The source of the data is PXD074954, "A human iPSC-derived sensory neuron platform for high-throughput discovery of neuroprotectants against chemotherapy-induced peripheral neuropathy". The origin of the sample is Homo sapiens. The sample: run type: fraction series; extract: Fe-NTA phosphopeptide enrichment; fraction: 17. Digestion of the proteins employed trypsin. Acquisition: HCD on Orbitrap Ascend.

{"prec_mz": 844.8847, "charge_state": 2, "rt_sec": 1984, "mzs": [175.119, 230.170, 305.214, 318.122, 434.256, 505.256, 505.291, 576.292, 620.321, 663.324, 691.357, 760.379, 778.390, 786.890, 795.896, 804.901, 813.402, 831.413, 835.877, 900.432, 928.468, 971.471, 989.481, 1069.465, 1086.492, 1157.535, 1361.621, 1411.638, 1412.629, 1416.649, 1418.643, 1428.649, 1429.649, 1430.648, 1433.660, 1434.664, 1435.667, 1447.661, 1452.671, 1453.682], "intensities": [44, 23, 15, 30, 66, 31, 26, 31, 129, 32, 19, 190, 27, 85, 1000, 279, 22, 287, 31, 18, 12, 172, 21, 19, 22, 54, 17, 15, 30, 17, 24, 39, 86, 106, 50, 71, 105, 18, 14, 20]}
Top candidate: (+304.21)-EADAS(+79.97)PASAGIC(+57.02)R (0.99)
Mods: a TMTpro tag on the N-terminus, phosphorylation on S5 and carbamidomethylation on C12 | Calculated monoisotopic mass: 1687.7561 Da | Matched intensity: 68% | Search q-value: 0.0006 | From protein: Nuclear pore complex protein Nup85 (NUP85, Q9BW27) | Location: 219-231 | Taxon: Homo sapiens | Neutral mass: 1687.755 Da
Fragment annotation:
y1: 175.119
y4: 505.256
y5: 576.292
y6: 663.324
y8: 831.413
b1: 434.256
b2: 505.291
b3: 620.321
b4: 691.357
y2-NH3: 318.122
y8-H2O: 813.402
y9-H3PO4: 900.432
y10-H3PO4: 971.471
y11-H3PO4: 1086.492
y12-H3PO4: 1157.535
b5-H3PO4: 760.379
b7-H3PO4: 928.468
parent-H3PO4^2: 795.896
parent-H2O^2: 835.877
whole tag: 305.214